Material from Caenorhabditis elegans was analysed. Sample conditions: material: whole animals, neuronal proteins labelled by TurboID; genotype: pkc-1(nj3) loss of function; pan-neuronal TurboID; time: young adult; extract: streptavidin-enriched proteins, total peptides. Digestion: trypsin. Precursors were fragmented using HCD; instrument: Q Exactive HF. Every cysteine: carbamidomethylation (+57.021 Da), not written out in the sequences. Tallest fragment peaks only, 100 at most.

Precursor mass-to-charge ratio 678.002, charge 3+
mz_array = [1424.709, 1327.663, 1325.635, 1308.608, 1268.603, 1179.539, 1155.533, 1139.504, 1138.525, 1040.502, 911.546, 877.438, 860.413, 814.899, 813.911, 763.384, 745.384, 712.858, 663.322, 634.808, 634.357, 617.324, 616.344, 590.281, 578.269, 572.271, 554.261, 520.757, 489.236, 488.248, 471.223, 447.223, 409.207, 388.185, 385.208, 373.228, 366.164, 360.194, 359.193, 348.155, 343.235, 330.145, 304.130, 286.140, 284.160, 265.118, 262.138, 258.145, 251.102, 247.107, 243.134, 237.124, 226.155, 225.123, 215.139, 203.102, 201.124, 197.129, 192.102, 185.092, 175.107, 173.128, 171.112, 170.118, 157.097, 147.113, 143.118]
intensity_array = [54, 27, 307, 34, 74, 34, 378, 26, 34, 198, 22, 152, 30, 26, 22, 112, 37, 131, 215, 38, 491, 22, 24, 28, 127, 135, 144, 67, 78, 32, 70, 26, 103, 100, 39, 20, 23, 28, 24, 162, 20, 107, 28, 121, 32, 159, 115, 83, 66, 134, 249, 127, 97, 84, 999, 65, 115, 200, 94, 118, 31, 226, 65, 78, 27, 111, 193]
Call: EIYTTVGIDYNEPKFDK 0.99
Mods: none
Intensity explained: 82%
Backbone bonds with an ion: 12 of 16
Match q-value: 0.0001
Source protein: Propionyl-CoA carboxylase alpha chain, mitochondrial (pcca-1, Q19842)
Position in protein: 35-51
Taxon: Caenorhabditis elegans
Measured neutral mass: 2030.984 Da
Stretches of unproven order: E1-I2, N11-E12, P13-K14
Explained peaks:
- 143.118: internal-GI-CO
- 147.113: y(1)
- 157.097: internal-VG
- 171.112: internal-GI
- 173.128: internal-TV-CO
- 175.107: internal-TT-CO
- 185.092: internal-TT-H2O
- 201.124: internal-TV
- 203.102: internal-TT
- 215.139: a(2)
- 225.123: b(2)-H2O
- 226.155: internal-PK
- 237.124: internal-YT-CO
- 243.134: b(2)
- 247.107: internal-YT-H2O
- 258.145: internal-TVG
- 262.138: y(2)
- 265.118: internal-YT
- 286.140: internal-GID
- 348.155: internal-YTT-H2O
- 359.193: internal-TTVG
- 366.164: internal-YTT
- 385.208: internal-VGID
- 388.185: b(3)-H2O
- 409.207: y(3)
- 488.248: internal-PKFD
- 489.236: b(4)-H2O
- 520.757: y(8)^2+
- 578.269: y(9)^2+
- 590.281: b(5)-H2O
- 616.344: y(5)-H2O
- 617.324: y(5)-NH3
- 634.357: y(5)
- 634.808: y(10)^2+
- 663.322: y(11)^2+
- 712.858: y(12)^2+
- 745.384: y(6)-H2O
- 813.911: y(14)^2+
- 860.413: y(7)-NH3
- 877.438: y(7)
- 1040.502: y(8)
- 1155.533: y(9)
- 1268.603: y(10)
- 1308.608: y(11)-NH3
- 1325.635: y(11)
- 1424.709: y(12)